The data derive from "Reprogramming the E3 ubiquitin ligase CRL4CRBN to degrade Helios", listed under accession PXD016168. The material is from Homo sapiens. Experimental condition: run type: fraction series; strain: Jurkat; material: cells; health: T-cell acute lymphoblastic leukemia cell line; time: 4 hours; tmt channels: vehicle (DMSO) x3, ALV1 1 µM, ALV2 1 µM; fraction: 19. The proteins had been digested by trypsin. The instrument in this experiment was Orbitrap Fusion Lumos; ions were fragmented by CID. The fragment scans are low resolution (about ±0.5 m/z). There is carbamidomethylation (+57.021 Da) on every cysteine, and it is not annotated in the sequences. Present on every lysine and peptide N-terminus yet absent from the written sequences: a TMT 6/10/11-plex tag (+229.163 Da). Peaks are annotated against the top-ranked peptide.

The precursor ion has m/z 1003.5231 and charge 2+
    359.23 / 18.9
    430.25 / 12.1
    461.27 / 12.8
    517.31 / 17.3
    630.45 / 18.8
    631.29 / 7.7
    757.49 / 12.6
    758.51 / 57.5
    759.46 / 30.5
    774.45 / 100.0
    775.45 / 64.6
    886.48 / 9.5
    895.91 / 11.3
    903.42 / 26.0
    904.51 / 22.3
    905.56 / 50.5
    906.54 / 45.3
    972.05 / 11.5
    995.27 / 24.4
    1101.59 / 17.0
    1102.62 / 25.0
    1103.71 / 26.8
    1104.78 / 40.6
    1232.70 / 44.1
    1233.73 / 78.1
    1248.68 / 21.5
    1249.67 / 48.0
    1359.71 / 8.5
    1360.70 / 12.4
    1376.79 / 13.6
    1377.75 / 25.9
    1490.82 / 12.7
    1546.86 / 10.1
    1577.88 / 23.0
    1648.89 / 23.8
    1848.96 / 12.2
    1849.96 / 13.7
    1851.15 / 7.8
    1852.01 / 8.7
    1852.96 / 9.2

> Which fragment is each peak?
y7 = 774.45; y7 M+1 = 775.45; b5 = 758.51; b6 = 905.56; b9 = 1232.70; b5 M+1 = 759.46; b8 = 1103.71; y8 = 903.42; y11 = 1248.68; b1 = 359.23; b4 = 630.45; b3 = 517.31; y10 = 1101.59; y12 = 1376.79; y4 = 461.27; y7-NH3 = 757.49; b2 = 430.25; y8-NH3 = 886.48; y12-NH3 = 1359.71; b4 M+1 = 631.29

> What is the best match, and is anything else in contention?
EASLQFVVEPSEATNR
Probability correct: 99%

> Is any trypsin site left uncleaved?
None were missed.

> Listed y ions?
y4, y7, y8, y10, y11 and y12.

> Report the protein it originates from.
Centromere protein C (CENPC, Q03188), residues 94 to 109.